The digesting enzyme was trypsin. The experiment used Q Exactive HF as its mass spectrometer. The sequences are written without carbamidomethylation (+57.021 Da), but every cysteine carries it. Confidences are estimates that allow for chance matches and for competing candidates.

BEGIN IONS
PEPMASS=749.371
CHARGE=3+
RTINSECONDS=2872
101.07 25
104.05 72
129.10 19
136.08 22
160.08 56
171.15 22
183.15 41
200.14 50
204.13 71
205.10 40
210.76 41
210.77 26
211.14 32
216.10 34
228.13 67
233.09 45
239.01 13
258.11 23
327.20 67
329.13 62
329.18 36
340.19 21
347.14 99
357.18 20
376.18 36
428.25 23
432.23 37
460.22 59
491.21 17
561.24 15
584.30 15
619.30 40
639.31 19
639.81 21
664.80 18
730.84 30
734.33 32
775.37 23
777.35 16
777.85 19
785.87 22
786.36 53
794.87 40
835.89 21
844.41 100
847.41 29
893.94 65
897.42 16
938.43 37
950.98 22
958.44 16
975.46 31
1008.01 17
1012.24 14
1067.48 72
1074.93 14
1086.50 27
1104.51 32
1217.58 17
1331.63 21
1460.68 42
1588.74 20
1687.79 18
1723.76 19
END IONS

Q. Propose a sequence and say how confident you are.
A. MTNLVVQENIEQLDKDGDGK
Est. probability: 99%

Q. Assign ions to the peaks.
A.
101.07,immonium Q
104.05,immonium M
129.10,y1-H2O
200.14,internal NL-CO
204.13,y2
205.10,a2
216.10,internal TN
228.13,internal NL
233.09,b2
258.11,internal QE
327.20,internal NLV
329.13,b3-H2O
329.18,internal TNL
347.14,b3
357.18,internal VQE
376.18,y4
428.25,internal TNLV
432.23,a4
460.22,b4
491.21,y5
619.30,y6
730.84,y13²⁺
734.33,y7
785.87,y14-H2O²⁺
786.36,y14-NH3²⁺
794.87,y14²⁺
835.89,y15-NH3²⁺
844.41,y15²⁺
847.41,y8
893.94,y16²⁺
958.44,y9-NH3
975.46,y9
1086.50,y10-H2O
1104.51,y10
1217.58,y11
1331.63,y12
1460.68,y13
1588.74,y14
1687.79,y15

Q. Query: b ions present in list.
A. b2, b3 and b4.